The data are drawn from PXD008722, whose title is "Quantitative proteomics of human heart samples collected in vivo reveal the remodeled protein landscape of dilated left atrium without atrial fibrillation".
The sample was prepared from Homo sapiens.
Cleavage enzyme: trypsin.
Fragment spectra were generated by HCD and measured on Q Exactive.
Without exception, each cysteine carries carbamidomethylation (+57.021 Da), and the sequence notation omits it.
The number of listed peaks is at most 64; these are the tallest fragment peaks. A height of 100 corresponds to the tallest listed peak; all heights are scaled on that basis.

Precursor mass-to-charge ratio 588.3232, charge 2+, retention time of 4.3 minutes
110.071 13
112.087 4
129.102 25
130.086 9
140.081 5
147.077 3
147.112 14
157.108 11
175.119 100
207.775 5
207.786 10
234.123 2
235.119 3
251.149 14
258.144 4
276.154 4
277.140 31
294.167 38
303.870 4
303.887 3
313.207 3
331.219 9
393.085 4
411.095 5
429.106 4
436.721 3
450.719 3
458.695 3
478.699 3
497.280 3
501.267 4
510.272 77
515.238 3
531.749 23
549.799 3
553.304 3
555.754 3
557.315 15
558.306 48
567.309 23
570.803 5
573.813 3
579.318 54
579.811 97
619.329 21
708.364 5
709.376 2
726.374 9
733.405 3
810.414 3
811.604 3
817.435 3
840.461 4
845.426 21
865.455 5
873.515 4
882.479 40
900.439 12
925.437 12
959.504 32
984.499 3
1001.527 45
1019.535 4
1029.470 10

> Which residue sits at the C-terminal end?
R (arginine).

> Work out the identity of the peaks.
110.071 = immonium H | 112.087 = immonium R-17 | 157.108 = y1-18 | 175.119 = y1 | 276.154 = b2-18 | 277.140 = b2-17 | 294.167 = b2 | 313.207 = y2-18 | 331.219 = y2 | 501.267 = b8^2 | 557.315 = y4 | 579.318 = p-18^2 | 579.811 = p-17^2 | 619.329 = b5 | 708.364 = int. PVEPER | 817.435 = a7 | 845.426 = b7 | 865.455 = y7-17 | 882.479 = y7 | 984.499 = b8-17 | 1001.527 = b8

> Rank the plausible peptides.
HRPVEPERR (high)

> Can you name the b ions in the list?
b2, b5, b7 and b8.

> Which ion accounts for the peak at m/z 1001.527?
The ion b8 gives the peak at m/z 1001.527; it corresponds to the first 8 residues (HRPVEPER), charge 1+.

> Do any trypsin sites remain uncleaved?
Missed cleavages: 1; C-terminal to R8.

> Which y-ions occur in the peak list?
y1, y2, y4 and y7.